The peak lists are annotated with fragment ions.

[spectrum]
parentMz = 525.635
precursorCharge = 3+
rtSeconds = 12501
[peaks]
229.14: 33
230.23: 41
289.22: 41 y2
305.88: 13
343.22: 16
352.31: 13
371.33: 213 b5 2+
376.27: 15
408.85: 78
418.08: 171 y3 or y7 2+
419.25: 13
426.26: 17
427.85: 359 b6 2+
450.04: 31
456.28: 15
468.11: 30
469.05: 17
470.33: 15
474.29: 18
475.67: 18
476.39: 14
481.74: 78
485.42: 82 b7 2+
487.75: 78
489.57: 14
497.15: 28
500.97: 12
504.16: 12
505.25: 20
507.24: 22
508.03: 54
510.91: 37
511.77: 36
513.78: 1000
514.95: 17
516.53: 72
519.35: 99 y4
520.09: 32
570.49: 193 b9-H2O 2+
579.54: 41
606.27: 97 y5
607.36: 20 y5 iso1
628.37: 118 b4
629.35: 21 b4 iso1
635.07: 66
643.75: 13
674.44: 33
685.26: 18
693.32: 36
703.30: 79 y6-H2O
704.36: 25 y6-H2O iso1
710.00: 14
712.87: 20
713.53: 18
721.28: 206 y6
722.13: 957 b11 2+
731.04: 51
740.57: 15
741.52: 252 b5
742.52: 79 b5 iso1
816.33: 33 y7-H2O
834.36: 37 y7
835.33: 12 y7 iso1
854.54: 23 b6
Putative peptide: (+229.16)-LLTAILDSTERN
Assignment confidence: secure, 99%
Mods: a TMT 6/10/11-plex tag on the N-terminus
Chemical formula: C65[13C]4H120N17[15N]O23
Theoretical neutral mass: 1573.8878 Da
Backbone bonds with an ion: 7 of 11
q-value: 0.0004
Protein: Kynureninase (Kynu, P70712)
Location: 453-464
Neutral mass: 1573.883 Da
Residues whose order the peaks leave open: L1-A4, T9-E10

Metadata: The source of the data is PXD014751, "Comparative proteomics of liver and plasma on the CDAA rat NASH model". This sample is of Rattus norvegicus origin. Liver homogenised, or plasma depleted of six abundant proteins; SDS denaturation, TCEP/iodoacetamide, acetone precipitation, trypsin/LysC digest, TMT labelling, high-pH reversed-phase fractionation into 8 fractions; nanoLC C18 75 cm, Orbitrap Fusion Lumos SPS-MS3. Sample details: strain: Han Wistar (RjHan:WI); time: 12 weeks on diet; diet: CDAA and CSAA animals mixed in one TMT plex. Digestion of the proteins employed trypsin. The instrument was Orbitrap Fusion Lumos, and the fragmentation method was CID. Fragments were measured at unit resolution, so match them within 0.5 m/z.